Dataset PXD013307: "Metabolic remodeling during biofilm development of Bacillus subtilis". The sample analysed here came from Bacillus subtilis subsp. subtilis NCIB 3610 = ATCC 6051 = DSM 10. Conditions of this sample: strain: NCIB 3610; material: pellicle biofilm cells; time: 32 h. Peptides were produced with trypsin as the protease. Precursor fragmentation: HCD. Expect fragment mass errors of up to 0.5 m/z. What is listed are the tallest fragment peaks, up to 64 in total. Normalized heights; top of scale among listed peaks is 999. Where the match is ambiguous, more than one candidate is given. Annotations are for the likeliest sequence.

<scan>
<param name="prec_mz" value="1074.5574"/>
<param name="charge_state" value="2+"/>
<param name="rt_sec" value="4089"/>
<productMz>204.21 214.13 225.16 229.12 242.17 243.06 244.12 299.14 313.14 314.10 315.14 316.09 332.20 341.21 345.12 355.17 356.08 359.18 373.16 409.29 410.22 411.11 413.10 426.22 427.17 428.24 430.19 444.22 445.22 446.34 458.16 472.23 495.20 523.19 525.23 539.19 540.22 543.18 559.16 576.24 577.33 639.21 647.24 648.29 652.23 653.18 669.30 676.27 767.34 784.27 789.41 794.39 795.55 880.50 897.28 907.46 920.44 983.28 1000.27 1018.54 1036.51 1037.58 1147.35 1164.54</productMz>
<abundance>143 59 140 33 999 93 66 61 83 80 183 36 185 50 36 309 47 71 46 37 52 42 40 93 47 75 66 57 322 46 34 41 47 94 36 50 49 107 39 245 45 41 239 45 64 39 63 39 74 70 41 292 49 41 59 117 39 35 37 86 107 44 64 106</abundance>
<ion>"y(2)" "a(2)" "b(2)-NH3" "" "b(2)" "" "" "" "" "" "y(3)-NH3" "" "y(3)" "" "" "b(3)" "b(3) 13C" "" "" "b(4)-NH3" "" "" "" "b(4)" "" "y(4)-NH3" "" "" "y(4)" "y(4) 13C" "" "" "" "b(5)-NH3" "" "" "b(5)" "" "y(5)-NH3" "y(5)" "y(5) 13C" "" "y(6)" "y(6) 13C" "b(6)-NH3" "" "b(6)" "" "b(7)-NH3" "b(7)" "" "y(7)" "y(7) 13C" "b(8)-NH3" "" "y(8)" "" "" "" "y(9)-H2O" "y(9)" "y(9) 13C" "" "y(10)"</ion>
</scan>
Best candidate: LQIANEDISQEIFAMLQGK
Est. probability: 0.99
Mods: none | Elemental formula: C94H154N24O31S | Theoretical neutral mass: 2147.0933 Da | Error: +3.3 ppm | Share of listed intensity explained: 73% | Bond coverage: 15 of 18 | Protein's organism: Bacillus subtilis | Residues whose order the peaks leave open: L1-Q2, I8-S9, G18-K19